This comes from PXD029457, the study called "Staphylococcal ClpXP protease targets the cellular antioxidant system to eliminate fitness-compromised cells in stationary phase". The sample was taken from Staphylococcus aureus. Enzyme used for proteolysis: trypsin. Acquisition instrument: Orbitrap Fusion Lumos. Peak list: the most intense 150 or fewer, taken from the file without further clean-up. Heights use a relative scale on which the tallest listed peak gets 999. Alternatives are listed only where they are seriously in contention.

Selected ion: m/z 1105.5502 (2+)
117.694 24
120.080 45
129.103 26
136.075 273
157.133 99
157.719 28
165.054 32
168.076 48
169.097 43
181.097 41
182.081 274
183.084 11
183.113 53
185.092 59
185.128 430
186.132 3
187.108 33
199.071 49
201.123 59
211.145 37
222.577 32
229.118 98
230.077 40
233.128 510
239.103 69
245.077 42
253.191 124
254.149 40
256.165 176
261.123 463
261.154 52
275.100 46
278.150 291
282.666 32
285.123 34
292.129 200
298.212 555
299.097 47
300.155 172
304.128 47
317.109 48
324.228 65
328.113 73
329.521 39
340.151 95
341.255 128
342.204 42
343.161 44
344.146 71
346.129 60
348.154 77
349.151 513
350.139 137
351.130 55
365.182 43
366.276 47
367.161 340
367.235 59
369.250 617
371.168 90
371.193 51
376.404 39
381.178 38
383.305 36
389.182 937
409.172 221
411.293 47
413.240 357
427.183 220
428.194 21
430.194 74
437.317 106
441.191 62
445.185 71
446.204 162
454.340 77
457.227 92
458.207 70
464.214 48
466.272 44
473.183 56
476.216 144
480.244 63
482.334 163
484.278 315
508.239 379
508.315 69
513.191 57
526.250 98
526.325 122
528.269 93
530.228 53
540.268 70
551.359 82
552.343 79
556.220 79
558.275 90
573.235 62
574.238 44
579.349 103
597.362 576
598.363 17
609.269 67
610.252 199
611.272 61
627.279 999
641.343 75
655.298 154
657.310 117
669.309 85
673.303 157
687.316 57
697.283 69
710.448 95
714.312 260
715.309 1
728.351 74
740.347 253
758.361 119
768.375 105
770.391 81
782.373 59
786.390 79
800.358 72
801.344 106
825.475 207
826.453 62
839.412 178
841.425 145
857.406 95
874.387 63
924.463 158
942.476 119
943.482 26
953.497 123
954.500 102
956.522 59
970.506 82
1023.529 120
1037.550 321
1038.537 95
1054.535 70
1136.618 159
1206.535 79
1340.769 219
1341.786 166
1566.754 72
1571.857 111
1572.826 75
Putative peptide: LAIALDLDETVLDNSPYQGY 0.99
Modifications: none | Chemical formula: C99H152N22O35 | Monoisotopic mass: 2209.0790 Da | Precursor error: +3.1 ppm | Matched intensity: 48% | Bond coverage: 13 of 19 | Observed mass: 2209.086 Da | Order not fixed by the main ion series: L1-A2, E9-N14
What each peak is: 182.08 -> y1 | 239.10 -> y2 | 367.16 -> y3 | 530.23 -> y4 | 627.28 -> y5 | 714.31 -> y6 | 185.13 -> b2 | 298.21 -> b3 | 369.25 -> b4 | 482.33 -> b5 | 597.36 -> b6 | 710.45 -> b7 | 825.48 -> b8 | 349.15 -> y3-H2O | 350.14 -> y3-NH3 | 610.25 -> y5-NH3 | 697.28 -> y6-NH3 | 579.35 -> b6-H2O | 1037.55 -> b10-H2O | 1136.62 -> b11-H2O | 157.13 -> a2 | 341.26 -> a4 | 454.34 -> a5 | 256.17 -> int. AIA | 299.10 -> int. DNS-H2O | 300.16 -> int. ALD | 317.11 -> int. DNS | 342.20 -> int. LDL | 343.16 -> int. LDN | 344.15 -> int. DLD | 348.15 -> int. SPY | 389.18 -> int. PYQ | 413.24 -> int. IALD | 430.19 -> int. LDNS | 446.20 -> int. PYQG | 457.23 -> int. LDLD | 476.22 -> int. SPYQ | 136.08 -> imm. Y | 183.08 -> y1 M+1 | 186.13 -> b2 M+1 | 598.36 -> b6 M+1 | 715.31 -> y6 M+1